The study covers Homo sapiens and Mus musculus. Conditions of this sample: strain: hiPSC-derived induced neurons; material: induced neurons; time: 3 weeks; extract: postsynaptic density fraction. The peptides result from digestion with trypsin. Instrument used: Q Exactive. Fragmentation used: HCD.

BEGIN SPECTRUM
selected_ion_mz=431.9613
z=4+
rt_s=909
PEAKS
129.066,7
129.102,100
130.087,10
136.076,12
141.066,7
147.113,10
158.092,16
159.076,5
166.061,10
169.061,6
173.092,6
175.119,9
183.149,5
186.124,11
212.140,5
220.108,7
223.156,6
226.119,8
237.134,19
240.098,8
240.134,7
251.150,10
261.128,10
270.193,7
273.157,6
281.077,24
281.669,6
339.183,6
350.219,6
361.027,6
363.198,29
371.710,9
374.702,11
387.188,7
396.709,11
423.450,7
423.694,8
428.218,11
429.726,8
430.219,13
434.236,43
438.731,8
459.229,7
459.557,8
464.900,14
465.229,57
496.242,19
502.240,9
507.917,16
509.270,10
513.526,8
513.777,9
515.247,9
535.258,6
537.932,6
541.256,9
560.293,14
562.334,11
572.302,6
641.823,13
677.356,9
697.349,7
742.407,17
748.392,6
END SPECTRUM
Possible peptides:
#1 NAEQYKDQADKASTR (99%)
Chemical formula: C70H113N23O28; Calculated monoisotopic mass: 1723.8125 Da; Explained intensity: 32%; Bonds covered: 10 of 14; Order not fixed by the main ion series: N1-Q4, S13-T14
Peak identities: 175.119 is y1; 363.198 is y3; 434.236 is y4; 562.334 is y5; 281.669 is y5 2+; 677.356 is y6; 339.183 is y6 2+; 748.392 is y7; 374.702 is y7 2+; 438.731 is y8 2+; 496.242 is y9 2+; 560.293 is y10 2+; 641.823 is y11 2+; 428.218 is y11 3+; 273.157 is y5-NH3 2+; 429.726 is y8-H2O 2+; 430.219 is y8-NH3 2+; 169.061 is b2-NH3; 158.092 is a2; 136.076 is Imm-Y